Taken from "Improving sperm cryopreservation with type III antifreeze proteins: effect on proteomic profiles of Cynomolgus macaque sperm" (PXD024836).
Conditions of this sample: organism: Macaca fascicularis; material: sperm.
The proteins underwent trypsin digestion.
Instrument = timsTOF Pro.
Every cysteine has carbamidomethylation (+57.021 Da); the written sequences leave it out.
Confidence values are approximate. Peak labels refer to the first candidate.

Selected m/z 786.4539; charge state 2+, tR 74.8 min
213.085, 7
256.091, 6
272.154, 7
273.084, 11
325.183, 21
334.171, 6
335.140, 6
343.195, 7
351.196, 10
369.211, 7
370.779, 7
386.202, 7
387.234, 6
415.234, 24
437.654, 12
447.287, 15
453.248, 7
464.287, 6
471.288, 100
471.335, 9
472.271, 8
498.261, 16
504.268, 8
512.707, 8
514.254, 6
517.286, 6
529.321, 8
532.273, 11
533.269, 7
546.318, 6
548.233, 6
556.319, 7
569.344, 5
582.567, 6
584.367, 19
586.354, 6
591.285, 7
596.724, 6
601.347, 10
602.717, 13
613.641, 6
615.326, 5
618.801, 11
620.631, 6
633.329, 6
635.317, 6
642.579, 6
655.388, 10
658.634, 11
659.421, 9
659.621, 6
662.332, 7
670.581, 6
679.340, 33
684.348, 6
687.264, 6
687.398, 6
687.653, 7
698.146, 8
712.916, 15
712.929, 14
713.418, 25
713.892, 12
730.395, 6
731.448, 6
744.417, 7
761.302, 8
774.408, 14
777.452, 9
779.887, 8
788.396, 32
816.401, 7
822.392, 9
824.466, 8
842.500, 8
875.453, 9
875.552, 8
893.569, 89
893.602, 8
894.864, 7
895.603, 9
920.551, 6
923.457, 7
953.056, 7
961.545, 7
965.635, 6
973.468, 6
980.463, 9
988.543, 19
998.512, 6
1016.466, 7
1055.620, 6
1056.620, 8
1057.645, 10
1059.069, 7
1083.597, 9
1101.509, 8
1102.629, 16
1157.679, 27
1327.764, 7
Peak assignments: 471.288 (y4); 584.367 (y5); 893.569 (y8); 447.287 (y8++); 1056.620 (y9); 1157.679 (y10); 1327.764 (y12); 712.929 (y13++); 415.234 (b4); 679.340 (b6); 875.453 (b8); 988.543 (b9); 655.388 (y12-H2O++); 498.261 (b5-H2O); 1083.597 (b10-H2O); 387.234 (a4); 777.452 (parent-H2O++); 325.183 (int. IPN); 369.211 (int. PGIT); 532.273 (int. PGITY)
Call: FPGITYPVLIPNLK (90%)
Modifications: none
Elemental formula: C78H122N16O18
Backbone bonds with an ion: 8 of 13
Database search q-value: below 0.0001
Observed mass: 1570.893 Da
Residues whose order the peaks leave open: G3-I4, P7-V8, P11-K14